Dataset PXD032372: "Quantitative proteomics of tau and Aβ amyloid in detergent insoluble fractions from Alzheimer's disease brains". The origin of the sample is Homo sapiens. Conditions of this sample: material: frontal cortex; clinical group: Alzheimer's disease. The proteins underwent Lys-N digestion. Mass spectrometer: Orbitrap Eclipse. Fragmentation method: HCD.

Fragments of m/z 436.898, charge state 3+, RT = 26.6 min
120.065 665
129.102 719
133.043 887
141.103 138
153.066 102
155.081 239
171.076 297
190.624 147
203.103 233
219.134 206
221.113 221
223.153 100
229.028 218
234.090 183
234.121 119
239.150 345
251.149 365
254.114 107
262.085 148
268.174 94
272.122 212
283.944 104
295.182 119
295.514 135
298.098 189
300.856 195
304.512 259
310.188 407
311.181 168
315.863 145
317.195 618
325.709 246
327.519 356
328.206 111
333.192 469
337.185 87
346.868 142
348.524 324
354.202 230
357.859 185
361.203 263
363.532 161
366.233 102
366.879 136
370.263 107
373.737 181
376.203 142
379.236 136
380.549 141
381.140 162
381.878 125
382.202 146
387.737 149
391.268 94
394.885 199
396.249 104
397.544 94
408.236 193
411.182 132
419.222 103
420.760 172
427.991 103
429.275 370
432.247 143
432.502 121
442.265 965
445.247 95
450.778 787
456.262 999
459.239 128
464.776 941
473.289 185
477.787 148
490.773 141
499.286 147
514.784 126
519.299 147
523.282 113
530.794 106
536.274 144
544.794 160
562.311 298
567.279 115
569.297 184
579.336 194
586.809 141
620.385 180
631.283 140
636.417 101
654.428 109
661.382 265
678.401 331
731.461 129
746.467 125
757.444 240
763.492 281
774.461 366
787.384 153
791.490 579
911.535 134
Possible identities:
1. [+43.0058]-KRPPGVLHC[+57.0215]TT | 70%
Precursor neutral mass: 1307.672 Da
Fragment matches:
y1	120.065
immonium C(cam)	133.043
y2-18	203.103
y2	221.113
b2-17	311.181
b2	328.206
y3	381.140
b7-17^2+	387.737
b7^2+	396.249
b3-17	408.236
LHC[+57.0215] internal	411.182
b8-17^2+	456.262
b8^2+	464.776
b9-17^2+	536.274
b9^2+	544.794
b5-17	562.311
y10^2+	569.297
b5	579.336
b10-17^2+	586.809
y5	631.283
b6-17	661.382
b6	678.401
a7	763.492
b7-17	774.461
y7	787.384
b7	791.490
b8-17	911.535